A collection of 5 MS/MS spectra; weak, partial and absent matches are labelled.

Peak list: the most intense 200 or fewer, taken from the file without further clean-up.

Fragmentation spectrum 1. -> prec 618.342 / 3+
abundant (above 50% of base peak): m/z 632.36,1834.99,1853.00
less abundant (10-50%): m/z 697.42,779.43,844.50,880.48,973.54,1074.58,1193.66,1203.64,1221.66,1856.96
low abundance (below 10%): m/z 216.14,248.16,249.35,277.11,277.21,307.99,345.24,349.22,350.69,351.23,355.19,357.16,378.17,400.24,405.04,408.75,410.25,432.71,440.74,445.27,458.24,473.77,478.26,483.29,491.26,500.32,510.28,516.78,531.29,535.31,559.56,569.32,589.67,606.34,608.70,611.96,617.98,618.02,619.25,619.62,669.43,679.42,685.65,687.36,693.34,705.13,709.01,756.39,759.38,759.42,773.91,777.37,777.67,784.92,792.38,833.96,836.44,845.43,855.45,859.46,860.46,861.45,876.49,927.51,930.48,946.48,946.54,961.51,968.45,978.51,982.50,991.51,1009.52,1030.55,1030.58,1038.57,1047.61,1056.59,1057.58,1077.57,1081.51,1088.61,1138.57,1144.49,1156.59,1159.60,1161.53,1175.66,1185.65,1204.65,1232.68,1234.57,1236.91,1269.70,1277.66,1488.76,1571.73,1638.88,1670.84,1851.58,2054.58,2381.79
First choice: KSPGLK[hydroxyisobutyryl]FETFPTSVTK
Estimated probability: 90%
Also possible: n/a
Modified residues: hydroxyisobutyrylation on K6
What each peak is: 248.16 = y2 | 535.31 = y5 | 632.36 = y6 | 779.43 = y7 | 880.48 = y8 | 440.74 = y8^2+ | 1009.52 = y9 | 1156.59 = y10 | 483.29 = b5 | 697.42 = b6 | 349.22 = b6^2+ | 844.50 = b7 | 973.54 = b8 | 1074.58 = b9 | 1221.66 = b10 | 991.51 = y9-H2O | 1138.57 = y10-H2O | 679.42 = b6-H2O | 478.26 = b8-H2O^2+ | 1203.64 = b10-H2O | 1488.76 = b13-H2O | 845.43 = b15-NH3^2+ | 669.43 = a6 | 1193.66 = a10 | 1853.00 = p | 378.17 = int. FET | 1204.65 = b10-H2O iso1

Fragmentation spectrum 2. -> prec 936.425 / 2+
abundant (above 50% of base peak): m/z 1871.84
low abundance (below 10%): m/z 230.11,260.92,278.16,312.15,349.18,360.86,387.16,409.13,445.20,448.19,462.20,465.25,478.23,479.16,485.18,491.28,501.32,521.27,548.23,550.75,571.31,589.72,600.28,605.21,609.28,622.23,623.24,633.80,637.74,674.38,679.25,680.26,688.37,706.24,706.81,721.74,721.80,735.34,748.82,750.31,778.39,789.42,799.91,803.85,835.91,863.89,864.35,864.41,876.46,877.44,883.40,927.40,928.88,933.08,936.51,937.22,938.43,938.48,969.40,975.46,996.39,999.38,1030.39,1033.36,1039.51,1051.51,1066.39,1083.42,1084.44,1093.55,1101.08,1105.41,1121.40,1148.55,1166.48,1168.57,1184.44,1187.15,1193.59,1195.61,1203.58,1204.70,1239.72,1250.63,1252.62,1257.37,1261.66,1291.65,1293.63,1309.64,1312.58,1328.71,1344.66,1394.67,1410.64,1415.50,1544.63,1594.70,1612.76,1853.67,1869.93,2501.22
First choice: C[Carbamidomethyl]TK[Lactyl]C[Carbamidomethyl]GPGYSTPLEAMK
Estimated probability: 40%
Also possible: n/a
What each peak is: 278.16 = y2 | 349.18 = y3 | 478.23 = y4 | 688.37 = y6 | 789.42 = y7 | 876.46 = y8 | 1039.51 = y9 | 1193.59 = y11 | 1250.63 = y12 | 1410.64 = y13 | 462.20 = b3 | 622.23 = b4 | 679.25 = b5 | 996.39 = b8 | 1083.42 = b9 | 1594.70 = b14 | 605.21 = b4-NH3 | 1066.39 = b9-NH3 | 1166.48 = b10-H2O | 927.40 = p-H2O^2+ | 1871.84 = p

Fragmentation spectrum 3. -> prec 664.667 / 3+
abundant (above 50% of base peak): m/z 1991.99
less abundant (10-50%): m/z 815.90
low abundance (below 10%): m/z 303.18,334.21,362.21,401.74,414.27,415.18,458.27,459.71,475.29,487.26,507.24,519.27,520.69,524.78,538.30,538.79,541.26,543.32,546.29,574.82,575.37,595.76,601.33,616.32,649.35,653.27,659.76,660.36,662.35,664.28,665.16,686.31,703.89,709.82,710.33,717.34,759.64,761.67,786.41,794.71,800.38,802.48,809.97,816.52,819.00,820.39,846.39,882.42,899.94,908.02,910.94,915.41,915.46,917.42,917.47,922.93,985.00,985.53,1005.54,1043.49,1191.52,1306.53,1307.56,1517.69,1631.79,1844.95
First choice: FK[hydroxyisobutyryl]IVLDSDAAEYGGHQR
Estimated probability: 90%
Also possible: n/a
Modified residues: hydroxyisobutyrylation on K2
What each peak is: 303.18 = y2 | 717.34 = y6 | 846.39 = y7 | 917.42 = y8 | 595.76 = y11^2+ | 653.27 = y12^2+ | 709.82 = y13^2+ | 1517.69 = y14 | 815.90 = y15^2+ | 362.21 = b2 | 475.29 = b3 | 802.48 = b6 | 401.74 = b6^2+ | 415.18 = y7-NH3^2+ | 458.27 = b3-NH3 | 334.21 = a2 | 1991.99 = p

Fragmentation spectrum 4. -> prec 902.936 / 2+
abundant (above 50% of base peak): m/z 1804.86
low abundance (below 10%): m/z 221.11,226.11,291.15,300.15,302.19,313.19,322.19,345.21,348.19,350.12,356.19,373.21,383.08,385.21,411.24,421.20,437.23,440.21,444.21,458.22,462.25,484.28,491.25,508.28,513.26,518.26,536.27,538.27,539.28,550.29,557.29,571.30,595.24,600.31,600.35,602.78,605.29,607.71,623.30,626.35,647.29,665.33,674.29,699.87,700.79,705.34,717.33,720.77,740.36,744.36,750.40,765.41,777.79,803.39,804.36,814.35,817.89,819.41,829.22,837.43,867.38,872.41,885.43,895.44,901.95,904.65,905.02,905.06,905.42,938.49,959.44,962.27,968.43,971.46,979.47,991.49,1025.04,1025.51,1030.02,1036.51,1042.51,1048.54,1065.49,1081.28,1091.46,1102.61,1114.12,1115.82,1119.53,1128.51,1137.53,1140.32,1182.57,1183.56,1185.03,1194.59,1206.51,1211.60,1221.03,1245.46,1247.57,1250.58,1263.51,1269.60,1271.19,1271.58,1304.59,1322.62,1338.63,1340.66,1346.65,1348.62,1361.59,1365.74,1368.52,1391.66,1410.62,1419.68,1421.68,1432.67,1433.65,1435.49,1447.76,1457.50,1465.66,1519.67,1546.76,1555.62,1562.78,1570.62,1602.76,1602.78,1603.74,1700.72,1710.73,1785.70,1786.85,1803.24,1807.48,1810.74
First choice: TTGLYSK[hydroxyisobutyryl]TSDDEVFR
Estimated probability: 40%
Also possible: n/a
What each peak is: 322.19 = y2 | 550.29 = y4 | 867.38 = y7 | 968.43 = y8 | 1182.57 = y9 | 1269.60 = y10 | 1602.76 = y13 | 536.27 = b5 | 623.30 = b6 | 837.43 = b7 | 938.49 = b8 | 1025.51 = b9 | 513.26 = b9^2+ | 518.26 = b5-H2O | 605.29 = b6-H2O | 1465.66 = b13-H2O | 508.28 = a5 | 1804.86 = p

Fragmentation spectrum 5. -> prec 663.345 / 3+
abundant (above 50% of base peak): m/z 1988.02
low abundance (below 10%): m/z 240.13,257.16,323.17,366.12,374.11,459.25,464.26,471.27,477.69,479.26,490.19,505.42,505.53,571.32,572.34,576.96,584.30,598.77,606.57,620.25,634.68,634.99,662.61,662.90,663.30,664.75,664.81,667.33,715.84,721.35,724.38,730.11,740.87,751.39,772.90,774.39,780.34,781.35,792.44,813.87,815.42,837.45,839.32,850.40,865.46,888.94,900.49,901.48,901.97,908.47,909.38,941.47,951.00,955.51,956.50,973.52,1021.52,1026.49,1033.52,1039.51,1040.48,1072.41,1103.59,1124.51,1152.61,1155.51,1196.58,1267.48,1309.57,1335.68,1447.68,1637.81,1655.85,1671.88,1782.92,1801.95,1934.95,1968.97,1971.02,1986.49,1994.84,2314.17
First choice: STQKPLHYK[hydroxyisobutyryl]SC[Carbamidomethyl]LFHR
Estimated probability: 35%
Also possible: n/a
What each peak is: 459.25 = y3 | 572.34 = y4 | 1033.52 = y7 | 1196.58 = y8 | 667.33 = y9^2+ | 1671.88 = y12 | 951.00 = y14^2+ | 792.44 = b7 | 955.51 = b8 | 1782.92 = y13-NH3 | 1152.61 = b9-NH3 | 1988.02 = p

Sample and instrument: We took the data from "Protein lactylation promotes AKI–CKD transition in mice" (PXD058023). Taxon: Mus musculus. Cleavage enzyme: trypsin. Instrument | timsTOF Pro. Charge deconvolution was applied to those fragments whose charge was readable.